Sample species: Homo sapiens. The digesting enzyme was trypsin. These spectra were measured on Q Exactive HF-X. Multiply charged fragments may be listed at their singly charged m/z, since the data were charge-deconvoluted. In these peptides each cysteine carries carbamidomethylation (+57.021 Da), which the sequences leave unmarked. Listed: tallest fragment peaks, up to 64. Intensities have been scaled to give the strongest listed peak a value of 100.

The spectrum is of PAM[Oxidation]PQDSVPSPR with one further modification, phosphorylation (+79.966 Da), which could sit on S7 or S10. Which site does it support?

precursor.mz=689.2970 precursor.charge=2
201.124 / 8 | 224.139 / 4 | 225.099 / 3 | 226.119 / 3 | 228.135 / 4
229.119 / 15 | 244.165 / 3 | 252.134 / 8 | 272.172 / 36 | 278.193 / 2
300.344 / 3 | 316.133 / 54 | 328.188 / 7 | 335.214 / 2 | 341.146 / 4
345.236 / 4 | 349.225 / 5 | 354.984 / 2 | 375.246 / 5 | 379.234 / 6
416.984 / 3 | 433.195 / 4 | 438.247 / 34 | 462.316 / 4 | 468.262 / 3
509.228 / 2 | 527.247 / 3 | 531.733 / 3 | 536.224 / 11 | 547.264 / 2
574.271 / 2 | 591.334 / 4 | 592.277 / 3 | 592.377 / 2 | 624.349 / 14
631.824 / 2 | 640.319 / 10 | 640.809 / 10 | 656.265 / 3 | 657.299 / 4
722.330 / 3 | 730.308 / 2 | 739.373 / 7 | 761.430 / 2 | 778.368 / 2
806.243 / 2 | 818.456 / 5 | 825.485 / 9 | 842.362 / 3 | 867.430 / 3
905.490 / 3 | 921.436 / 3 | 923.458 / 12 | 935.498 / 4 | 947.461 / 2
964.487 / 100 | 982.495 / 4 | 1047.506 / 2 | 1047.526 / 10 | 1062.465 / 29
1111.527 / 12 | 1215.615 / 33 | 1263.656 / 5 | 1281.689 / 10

The modification is located at S10, i.e. PAM[Oxidation]PQDSVPS[Phospho]PR. ion(s): y(4) at 536.224 and b(8) at 842.362 | fits: S10 | does not fit: S7.

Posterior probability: 99%
Peak annotations:
int(PQ)	226.119
b(3)-CH4SO	252.134
y(2)	272.172
b(3)	316.133
int(PQD)	341.146
y(4)-H3PO4	438.247
int(PQDSV)	527.247
y(9)++	531.733
y(4)	536.224
b(6)-CH4SO	592.277
y(6)-H3PO4	624.349
precursor-H3PO4++	640.319
b(6)	656.265
precursor-CH4SO++	657.299
y(6)	722.330
y(7)-H3PO4	739.373
b(8)	842.362
y(8)-H3PO4	867.430
y(9)-H3PO4	964.487
y(9)	1062.465
y(10)-H3PO4	1111.527